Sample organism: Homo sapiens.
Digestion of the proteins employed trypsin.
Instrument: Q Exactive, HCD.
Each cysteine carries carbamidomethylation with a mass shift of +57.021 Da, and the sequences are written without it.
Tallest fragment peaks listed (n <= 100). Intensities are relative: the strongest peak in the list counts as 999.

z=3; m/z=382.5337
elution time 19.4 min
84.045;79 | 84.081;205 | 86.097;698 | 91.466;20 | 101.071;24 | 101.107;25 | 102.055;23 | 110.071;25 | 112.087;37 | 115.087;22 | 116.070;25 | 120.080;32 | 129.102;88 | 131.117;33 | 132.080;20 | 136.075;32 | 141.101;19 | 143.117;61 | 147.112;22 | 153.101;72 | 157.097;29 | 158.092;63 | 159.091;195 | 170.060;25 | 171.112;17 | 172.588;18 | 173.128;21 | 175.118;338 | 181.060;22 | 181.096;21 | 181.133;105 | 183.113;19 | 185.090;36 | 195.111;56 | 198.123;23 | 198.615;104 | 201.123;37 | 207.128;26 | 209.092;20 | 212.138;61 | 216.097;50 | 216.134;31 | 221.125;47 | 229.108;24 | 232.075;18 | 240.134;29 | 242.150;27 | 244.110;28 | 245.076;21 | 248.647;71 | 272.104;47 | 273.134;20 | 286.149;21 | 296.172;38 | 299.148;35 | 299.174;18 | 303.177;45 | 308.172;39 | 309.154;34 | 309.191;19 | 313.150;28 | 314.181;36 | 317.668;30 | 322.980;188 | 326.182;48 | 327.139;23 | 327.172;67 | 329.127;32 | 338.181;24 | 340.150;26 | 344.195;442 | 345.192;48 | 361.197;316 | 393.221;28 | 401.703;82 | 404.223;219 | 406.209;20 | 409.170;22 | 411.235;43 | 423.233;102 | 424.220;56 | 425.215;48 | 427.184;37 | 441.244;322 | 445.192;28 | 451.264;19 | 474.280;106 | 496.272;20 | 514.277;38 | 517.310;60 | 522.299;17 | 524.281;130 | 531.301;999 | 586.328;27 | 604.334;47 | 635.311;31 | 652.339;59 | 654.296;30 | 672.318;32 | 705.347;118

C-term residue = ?
The residue is arginine (R).

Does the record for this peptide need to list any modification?
No, there is none to report.

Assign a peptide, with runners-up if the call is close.
EDLSPSITQR, highly likely, 90%

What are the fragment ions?
84.045 is immonium E-H2O | 86.097 is immonium L/I | 101.071 is immonium Q | 102.055 is a1 | 112.087 is immonium R-NH3 | 158.092 is y1-NH3 | 175.118 is y1 | 245.076 is b2 | 286.149 is y2-NH3 | 303.177 is y2 | 340.150 is b3-H2O | 404.223 is y3 | 427.184 is b4-H2O | 445.192 is b4 | 451.264 is y8 2+ | 517.310 is y4 | 586.328 is y5-H2O | 604.334 is y5

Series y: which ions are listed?
y1, y2, y3, y4, y5 and y8.

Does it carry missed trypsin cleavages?
No.

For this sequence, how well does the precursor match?
m/z calculated: 382.5314. Resulting error: +6.0 ppm.